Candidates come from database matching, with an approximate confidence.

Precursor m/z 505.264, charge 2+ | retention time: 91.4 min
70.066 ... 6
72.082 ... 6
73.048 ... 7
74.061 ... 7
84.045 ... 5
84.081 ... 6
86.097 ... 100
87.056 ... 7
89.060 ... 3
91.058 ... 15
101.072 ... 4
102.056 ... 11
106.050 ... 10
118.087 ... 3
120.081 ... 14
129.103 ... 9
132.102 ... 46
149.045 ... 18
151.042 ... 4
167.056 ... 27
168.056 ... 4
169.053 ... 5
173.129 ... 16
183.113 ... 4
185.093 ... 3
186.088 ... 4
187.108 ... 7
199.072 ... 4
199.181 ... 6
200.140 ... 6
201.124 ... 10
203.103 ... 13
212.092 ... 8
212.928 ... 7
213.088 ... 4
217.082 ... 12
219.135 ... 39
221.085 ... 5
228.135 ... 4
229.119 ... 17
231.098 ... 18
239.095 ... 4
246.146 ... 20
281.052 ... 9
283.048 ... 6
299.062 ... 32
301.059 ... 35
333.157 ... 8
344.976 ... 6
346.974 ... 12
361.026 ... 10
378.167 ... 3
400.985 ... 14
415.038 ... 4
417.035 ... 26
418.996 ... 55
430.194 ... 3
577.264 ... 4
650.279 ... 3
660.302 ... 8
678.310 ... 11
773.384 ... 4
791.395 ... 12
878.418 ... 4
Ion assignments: y1 +L 132.102; y2 +S 219.135; b4 430.194; b5 +F 577.264; b6 +T 678.310; b7 +L 791.395; y2-H2O 201.124; b6-H2O 660.302; b7-H2O 773.384; T immonium 74.061; E-H2O immonium 84.045; K-NH3 immonium 84.081; L/I immonium 86.097; E immonium 102.056; F immonium 120.081
Top hit: KEGDFTLSL (99%)
Chemical formula: C45H72N10O16
Calculated mass: 1008.5128 Da
Backbone bonds with an ion: 5 of 8
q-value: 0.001
Organism: Homo sapiens
Measured neutral mass: 1008.513 Da

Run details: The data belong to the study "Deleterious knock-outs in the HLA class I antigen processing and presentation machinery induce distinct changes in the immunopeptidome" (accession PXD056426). The sample was prepared from Homo sapiens. Recorded for this sample: strain: HAP1; material: cultured cells; extract: HLA class I immunopeptides (W6/32 immunoprecipitation). Keep in mind that nobody digested this sample with a protease before measuring it. MS2 spectra: HCD, acquired on Q Exactive HF.